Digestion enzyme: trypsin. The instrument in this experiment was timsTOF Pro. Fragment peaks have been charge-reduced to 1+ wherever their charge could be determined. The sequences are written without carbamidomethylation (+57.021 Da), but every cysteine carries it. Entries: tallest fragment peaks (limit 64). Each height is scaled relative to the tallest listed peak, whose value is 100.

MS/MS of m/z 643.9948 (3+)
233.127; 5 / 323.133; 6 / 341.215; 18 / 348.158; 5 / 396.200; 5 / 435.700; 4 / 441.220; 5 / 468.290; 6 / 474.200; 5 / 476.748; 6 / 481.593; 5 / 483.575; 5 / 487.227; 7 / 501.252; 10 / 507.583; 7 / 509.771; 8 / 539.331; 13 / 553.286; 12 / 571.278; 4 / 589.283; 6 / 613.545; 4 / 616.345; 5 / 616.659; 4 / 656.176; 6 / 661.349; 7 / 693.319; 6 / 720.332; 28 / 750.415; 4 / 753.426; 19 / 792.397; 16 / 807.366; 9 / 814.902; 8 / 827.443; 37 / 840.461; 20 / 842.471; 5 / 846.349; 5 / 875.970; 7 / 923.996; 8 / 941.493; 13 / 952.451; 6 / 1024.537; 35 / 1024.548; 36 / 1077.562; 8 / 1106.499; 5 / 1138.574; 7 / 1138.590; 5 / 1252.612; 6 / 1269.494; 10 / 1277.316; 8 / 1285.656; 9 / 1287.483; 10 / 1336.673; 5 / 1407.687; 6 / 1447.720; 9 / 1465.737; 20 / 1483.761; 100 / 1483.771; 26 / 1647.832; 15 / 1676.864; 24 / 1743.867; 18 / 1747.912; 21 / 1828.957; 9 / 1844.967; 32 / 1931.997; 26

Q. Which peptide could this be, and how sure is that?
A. VSPYPTFNPSSDVAALHK (99%)

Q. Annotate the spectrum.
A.
1483.761,y14+
1024.537,y10+
720.332,internal PYPTFN
840.461,y8+
1465.737,y14-H2O+
753.426,y7+
1743.867,y16+
792.397,b7+
539.331,y5+
1285.656,y12+
814.902,y15-H2O++
468.290,y4+
1138.590,y11+
348.158,internal SPY

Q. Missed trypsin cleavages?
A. None were missed.

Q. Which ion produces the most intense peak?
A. At m/z 1483.761 the ion is y14+, which denotes the last 14 residues (PTFNPSSDVAALHK), charge 1+.